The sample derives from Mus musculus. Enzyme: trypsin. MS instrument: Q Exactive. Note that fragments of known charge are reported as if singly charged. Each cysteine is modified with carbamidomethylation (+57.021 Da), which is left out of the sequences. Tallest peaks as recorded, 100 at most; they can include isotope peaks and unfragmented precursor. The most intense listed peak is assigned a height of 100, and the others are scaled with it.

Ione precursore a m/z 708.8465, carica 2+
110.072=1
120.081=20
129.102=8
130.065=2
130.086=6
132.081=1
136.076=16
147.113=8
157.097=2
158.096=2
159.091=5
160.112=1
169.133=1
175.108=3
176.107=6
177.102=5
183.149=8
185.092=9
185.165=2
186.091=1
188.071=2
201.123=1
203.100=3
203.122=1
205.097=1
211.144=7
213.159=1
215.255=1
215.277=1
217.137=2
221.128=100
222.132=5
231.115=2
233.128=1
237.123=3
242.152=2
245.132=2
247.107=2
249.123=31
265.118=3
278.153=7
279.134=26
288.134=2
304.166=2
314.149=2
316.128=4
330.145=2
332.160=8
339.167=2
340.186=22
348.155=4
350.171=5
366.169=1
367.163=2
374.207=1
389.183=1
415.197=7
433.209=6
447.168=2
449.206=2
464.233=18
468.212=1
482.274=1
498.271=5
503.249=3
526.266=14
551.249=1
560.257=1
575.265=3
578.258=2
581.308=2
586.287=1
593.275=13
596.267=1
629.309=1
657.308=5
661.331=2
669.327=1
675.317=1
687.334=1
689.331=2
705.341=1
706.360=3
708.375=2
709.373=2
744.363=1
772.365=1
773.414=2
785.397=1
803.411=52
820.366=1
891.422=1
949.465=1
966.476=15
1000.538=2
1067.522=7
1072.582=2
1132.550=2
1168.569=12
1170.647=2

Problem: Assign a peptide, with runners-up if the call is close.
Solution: TFTTYPIEWMK
How sure: near certain, 99%

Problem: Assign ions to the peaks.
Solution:
- F immonium, 120.081
- y1-H2O, 129.102
- y1-NH3, 130.086
- Y immonium, 136.076
- y1, 147.113
- W immonium, 159.091
- int(TT-CO), 175.108
- int(PI-CO), 183.149
- int(TT-H2O), 185.092
- int(TT), 203.100
- int(PI), 211.144
- a2, 221.128
- a2 M+1, 222.132
- b2-H2O, 231.115
- int(TY-CO), 237.123
- int(TY-H2O), 247.107
- b2, 249.123
- int(TY), 265.118
- y2, 278.153
- int(EW-CO), 288.134
- int(EW), 316.128
- b3-H2O, 332.160
- int(PIE), 340.186
- int(TTY-H2O), 348.155
- b3, 350.171
- int(TTY), 366.169
- int(YPI), 374.207
- b4-H2O, 433.209
- int(EWM), 447.168
- y3, 464.233
- int(YPIE), 503.249
- int(PIEW), 526.266
- int(IEWM), 560.257
- y4-H2O, 575.265
- y4, 593.275
- b5-H2O, 596.267
- int(PIEWM), 657.308
- y5-NH3, 689.331
- y5, 706.360
- y6-H2O, 785.397
- y6, 803.411
- y7, 966.476
- y8, 1067.522
- y9, 1168.569

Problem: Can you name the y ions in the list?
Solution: y1, y2, y3, y4, y5, y6, y7, y8 and y9.

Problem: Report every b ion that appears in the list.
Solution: b2 and b3.

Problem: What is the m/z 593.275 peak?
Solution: That's y4 at m/z 593.275, in other words the last 4 residues (EWMK), charge 1+.

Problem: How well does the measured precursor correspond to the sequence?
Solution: A theoretical m/z of 708.8470 puts the error at -0.8 ppm.